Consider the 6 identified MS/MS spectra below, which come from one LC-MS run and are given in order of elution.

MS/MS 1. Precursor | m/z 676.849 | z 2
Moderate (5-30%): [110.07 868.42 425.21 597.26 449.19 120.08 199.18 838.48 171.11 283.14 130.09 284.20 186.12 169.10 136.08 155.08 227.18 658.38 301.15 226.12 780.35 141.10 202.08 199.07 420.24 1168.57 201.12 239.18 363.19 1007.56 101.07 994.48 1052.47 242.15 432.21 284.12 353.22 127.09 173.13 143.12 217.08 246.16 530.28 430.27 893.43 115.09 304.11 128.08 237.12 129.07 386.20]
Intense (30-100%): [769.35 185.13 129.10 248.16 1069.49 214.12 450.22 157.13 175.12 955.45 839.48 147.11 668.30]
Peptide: LAVNSVTAGDYSR - 99%
Peak labels:
- y1+, 175.12
- y3+, 425.21
- y5+, 597.26
- y6+, 668.30
- y7+, 769.35
- y8+, 868.42
- y9+, 955.45
- y10+, 1069.49
- y11+, 1168.57
- b2+, 185.13
- b3+, 284.20
- y10-NH3+, 1052.47
- a2+, 157.13
- VNS-H2O internal, 283.14
- VNS internal, 301.15
- Imm-Y, 136.08

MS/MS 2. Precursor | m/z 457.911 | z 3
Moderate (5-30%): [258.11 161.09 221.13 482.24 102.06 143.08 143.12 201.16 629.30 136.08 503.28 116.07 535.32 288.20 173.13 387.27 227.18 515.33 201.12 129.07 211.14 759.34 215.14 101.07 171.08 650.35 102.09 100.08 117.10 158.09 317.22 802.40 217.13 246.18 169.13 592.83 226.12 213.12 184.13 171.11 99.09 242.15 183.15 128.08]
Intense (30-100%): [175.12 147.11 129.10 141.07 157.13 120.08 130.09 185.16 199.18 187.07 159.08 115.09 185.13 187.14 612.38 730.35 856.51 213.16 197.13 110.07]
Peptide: ADDGRPFPQVIR as its M+1 isotope - 99%
Peak labels:
- y1+, 175.12
- y2+, 288.20
- y3+, 387.27
- y4+, 515.33
- y5+, 612.38
- y7+, 856.51
- y9++, 535.32
- y10++, 592.83
- y11++, 650.35
- b2+, 187.07
- b7+, 759.34
- y1-NH3+, 158.09
- a2+, 159.08
- Imm-Q, 101.07
- Imm-F, 120.08

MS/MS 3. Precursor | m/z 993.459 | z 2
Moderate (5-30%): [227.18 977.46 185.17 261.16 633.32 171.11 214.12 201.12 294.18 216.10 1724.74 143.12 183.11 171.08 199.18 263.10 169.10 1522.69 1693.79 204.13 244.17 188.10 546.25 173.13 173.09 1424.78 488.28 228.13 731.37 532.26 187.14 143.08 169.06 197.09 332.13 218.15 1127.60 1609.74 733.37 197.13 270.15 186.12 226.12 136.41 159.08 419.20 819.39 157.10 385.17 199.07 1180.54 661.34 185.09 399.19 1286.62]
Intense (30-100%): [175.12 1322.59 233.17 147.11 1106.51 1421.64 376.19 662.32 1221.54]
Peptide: LFDSTVTDEGTWTLEDR as its M+1 isotope - 99%
Peak labels:
- y1+, 175.12
- y3+, 419.20
- y4+, 532.26
- y5+, 633.32
- y6+, 819.39
- y8+, 977.46
- y9+, 1106.51
- y10+, 1221.54
- y11+, 1322.59
- y12+, 1421.64
- y13+, 1522.69
- y14+, 1609.74
- y15+, 1724.74
- b2+, 261.16
- b3+, 376.19
- b5-H2O+, 546.25
- a2+, 233.17
- GT internal, 159.08
- TV-CO internal, 173.13
- TV-H2O internal, 183.11
- TV internal, 201.12
- FD internal, 263.10

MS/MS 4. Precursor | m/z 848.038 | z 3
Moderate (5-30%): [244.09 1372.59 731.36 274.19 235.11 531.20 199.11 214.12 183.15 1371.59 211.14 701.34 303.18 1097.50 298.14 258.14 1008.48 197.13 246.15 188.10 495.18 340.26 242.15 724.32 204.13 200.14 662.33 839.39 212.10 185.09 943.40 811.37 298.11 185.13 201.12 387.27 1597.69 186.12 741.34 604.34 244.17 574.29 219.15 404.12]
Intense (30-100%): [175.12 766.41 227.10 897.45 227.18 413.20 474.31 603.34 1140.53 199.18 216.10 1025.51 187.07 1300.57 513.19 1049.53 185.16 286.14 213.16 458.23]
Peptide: EGENTPISDPEAC(+57.02)DQMYESLVR as its M+2 isotope - 99%
Peak labels:
- y1+, 175.12
- y2+, 274.19
- y3+, 387.27
- y4+, 474.31
- y5+, 603.34
- y6+, 766.41
- y7+, 897.45
- y8+, 1025.51
- y9+, 1140.53
- y10+, 1300.57
- y11+, 1371.59
- y13+, 1597.69
- b2+, 187.07
- b5+, 531.20
- b7+, 741.34
- b9+, 943.40
- y8-NH3+, 1008.48
- b3-H2O+, 298.11
- b5-H2O+, 513.19
- b7-NH3+, 724.32
- PI-CO internal, 183.15
- LV-CO internal, 185.16
- NT-CO internal, 188.10
- TP internal, 199.11
- IS internal, 201.12
- PI internal, 211.14
- LV internal, 213.16
- NT internal, 216.10
- PE internal, 227.10
- EN internal, 244.09
- PEA internal, 298.14
- C(+57.02)DQ internal, 404.12
- PISD internal, 413.20
- y11+ iso1, 1372.59

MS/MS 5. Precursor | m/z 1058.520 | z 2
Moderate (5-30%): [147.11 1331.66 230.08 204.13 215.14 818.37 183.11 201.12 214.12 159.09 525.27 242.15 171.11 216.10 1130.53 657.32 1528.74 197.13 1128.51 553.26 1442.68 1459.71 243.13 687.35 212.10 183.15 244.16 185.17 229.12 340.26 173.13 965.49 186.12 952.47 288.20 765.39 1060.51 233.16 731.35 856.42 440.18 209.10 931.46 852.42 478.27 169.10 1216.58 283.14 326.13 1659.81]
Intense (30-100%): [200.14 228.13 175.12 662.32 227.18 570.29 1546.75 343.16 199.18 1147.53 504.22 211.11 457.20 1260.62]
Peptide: NLDNLSQALSELSNLHAYN - 99%
Peak labels:
- y4+, 504.22
- y6+, 731.35
- y7+, 818.37
- y8+, 931.46
- y9+, 1060.51
- y10+, 1147.53
- y11+, 1260.62
- y12+, 1331.66
- y13+, 1459.71
- y14+, 1546.75
- b2+, 228.13
- b3+, 343.16
- b4+, 457.20
- b5+, 570.29
- b6+, 657.32
- b8+, 856.42
- y13-NH3+, 1442.68
- y14-H2O+, 1528.74
- b2-NH3+, 211.11
- b3-NH3+, 326.13
- b4-NH3+, 440.18
- b5-NH3+, 553.26
- b9-NH3+, 952.47
- a2+, 200.14
- LS-CO internal, 173.13
- LS-H2O internal, 183.11
- LS internal, 201.12
- HA internal, 209.10
- EL-CO internal, 215.14
- SQ internal, 216.10
- LD internal, 229.12
- DN internal, 230.08
- EL internal, 243.13

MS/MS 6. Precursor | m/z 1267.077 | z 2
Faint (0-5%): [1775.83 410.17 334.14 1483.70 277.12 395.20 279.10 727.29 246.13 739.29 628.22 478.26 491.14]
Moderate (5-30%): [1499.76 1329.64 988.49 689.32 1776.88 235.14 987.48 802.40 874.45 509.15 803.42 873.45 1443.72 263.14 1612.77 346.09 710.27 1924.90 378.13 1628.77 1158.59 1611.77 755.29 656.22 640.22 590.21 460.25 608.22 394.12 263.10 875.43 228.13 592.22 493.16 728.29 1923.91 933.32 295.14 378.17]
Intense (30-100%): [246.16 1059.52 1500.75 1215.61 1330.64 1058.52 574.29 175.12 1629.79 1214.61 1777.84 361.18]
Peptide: VYDDDFFEGLDGVANALDNVDAR as its M+3 isotope - 85%; or VYDDDFFEGLDGVAN(+0.98)ALDNVDAR as its M+2 isotope - 10%
A deamidated peptide is hard to tell from a heavier isotope of the unmodified one.
Peak labels for the leading candidate:
- y1+, 175.12
- y2+, 246.16
- y3+, 361.18
- y4+, 460.25
- y5+, 574.29
- y6+, 689.32
- y7+, 802.40
- y8+, 873.45
- y9+, 987.48
- y10+, 1058.52
- y12+, 1214.61
- y13+, 1329.64
- y15+, 1499.76
- y16+, 1628.77
- y17+, 1775.83
- b2+, 263.14
- b3+, 378.17
- b5+, 608.22
- b6+, 755.29
- y16-NH3+, 1611.77
- b5-H2O+, 590.21
- a2+, 235.14
- a6+, 727.29
- GVA internal, 228.13
- DF internal, 263.10
- FE internal, 277.12
- YD internal, 279.10
- FF internal, 295.14
- FEG internal, 334.14
- DDD internal, 346.09
- DDF internal, 378.13
- YDD internal, 394.12
- DFF internal, 410.17
- DDDF internal, 493.16
- YDDD internal, 509.15
- a6+ iso1, 728.29
- y8+ iso1, 874.45
- y9+ iso1, 988.49
- y10+ iso1, 1059.52
- y12+ iso1, 1215.61
- y13+ iso1, 1330.64
- y15+ iso1, 1500.75
- y16-NH3+ iso1, 1612.77

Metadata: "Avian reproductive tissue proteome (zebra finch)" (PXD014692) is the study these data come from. Species: Taeniopygia guttata. Recorded for this sample: run type: fraction series; extract: RIPA buffer protein extract, SDS-PAGE in-gel tryptic digest. Protease for the digest: trypsin. The instrument in this experiment was Q Exactive; ions were fragmented by HCD.